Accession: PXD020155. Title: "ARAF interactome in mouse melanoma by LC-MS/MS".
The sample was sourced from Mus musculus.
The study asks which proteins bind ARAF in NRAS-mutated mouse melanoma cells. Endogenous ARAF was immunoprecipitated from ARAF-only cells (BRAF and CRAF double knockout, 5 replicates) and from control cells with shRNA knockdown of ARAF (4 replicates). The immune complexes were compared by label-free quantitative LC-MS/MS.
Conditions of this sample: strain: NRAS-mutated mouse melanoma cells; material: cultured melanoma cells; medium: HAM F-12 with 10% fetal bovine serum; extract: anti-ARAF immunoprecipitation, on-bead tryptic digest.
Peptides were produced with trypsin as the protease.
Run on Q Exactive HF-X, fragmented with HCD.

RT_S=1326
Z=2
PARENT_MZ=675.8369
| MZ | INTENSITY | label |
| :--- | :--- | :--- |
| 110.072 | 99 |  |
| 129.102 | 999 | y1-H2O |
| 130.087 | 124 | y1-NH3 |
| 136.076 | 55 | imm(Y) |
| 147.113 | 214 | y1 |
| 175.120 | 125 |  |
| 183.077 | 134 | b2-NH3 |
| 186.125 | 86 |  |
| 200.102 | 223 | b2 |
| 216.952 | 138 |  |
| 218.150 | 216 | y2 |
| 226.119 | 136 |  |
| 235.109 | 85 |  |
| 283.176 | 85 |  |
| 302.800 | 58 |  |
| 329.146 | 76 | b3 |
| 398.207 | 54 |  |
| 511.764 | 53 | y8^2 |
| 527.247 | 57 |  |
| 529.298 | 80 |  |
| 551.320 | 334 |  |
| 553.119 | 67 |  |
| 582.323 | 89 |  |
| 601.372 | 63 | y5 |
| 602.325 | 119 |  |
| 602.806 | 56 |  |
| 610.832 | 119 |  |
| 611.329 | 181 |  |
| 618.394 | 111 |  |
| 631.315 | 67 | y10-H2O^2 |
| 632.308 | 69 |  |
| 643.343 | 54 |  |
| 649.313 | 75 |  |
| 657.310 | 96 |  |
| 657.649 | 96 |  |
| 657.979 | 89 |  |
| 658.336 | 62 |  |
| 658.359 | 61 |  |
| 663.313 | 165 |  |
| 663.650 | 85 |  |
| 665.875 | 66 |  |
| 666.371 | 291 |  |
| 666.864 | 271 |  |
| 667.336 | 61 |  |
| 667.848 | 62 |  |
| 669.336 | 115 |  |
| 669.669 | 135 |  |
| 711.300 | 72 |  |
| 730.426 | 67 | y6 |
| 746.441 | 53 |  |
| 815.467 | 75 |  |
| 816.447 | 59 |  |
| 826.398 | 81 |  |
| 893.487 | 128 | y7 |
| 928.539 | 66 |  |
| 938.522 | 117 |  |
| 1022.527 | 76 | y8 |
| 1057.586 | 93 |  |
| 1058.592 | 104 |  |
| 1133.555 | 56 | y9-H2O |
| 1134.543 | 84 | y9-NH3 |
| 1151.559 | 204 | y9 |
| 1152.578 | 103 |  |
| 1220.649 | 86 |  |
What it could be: {"AQEEYERVQAK": "99%"}
Chemical formula: C57H91N17O21 | Matched intensity: 37% | Protein's organism: Mus musculus | Measured neutral mass: 1349.659 Da